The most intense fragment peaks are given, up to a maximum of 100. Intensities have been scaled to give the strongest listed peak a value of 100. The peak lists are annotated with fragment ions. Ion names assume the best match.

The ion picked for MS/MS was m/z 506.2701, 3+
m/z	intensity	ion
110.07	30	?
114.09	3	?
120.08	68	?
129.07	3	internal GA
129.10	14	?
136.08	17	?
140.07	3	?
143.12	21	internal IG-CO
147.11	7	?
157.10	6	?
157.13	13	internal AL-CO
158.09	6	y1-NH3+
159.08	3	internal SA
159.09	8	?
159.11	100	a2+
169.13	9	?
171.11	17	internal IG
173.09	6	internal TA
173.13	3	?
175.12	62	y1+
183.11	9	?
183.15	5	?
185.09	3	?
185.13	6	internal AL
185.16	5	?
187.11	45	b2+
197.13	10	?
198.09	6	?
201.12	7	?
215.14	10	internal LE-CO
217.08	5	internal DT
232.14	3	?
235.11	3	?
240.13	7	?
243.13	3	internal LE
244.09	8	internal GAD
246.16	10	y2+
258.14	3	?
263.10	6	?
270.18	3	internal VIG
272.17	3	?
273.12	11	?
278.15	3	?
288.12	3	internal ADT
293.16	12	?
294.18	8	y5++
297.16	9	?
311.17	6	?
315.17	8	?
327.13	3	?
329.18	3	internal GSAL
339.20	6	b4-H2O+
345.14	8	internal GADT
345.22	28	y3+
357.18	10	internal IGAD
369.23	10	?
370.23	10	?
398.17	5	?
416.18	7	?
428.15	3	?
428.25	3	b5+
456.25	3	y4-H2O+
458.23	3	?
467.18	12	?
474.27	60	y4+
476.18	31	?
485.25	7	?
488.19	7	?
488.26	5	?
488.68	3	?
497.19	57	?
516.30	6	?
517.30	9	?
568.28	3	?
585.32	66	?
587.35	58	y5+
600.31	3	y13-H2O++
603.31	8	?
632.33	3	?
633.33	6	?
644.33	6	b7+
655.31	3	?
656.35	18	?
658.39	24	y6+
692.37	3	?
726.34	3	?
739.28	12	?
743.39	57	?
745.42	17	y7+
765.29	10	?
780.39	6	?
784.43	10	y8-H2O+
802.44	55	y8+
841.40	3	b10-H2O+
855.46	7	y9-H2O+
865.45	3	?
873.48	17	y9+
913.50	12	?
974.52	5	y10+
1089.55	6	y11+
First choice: SVIGADTAGSALEVAR
Confidence in the match: near certain
Modifications: none
Elemental formula: C63H109N19O24
Theoretical neutral mass: 1515.7893 Da
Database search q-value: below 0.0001
Source protein: prephenate dehydratase (Pden_1809, A1B312)
Location: 127-142
Organism: Paracoccus denitrificans
Precursor neutral mass: 1515.788 Da
Order not fixed by the main ion series: S1-V2, I3-A5

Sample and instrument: Source organism: Paracoccus denitrificans SD1. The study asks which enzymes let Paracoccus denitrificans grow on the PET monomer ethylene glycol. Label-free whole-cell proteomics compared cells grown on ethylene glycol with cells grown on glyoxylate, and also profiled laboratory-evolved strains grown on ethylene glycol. Experimental condition: material: cells. The protease here was trypsin. Mass spectrometer Orbitrap Exploris 480, fragmentation HCD.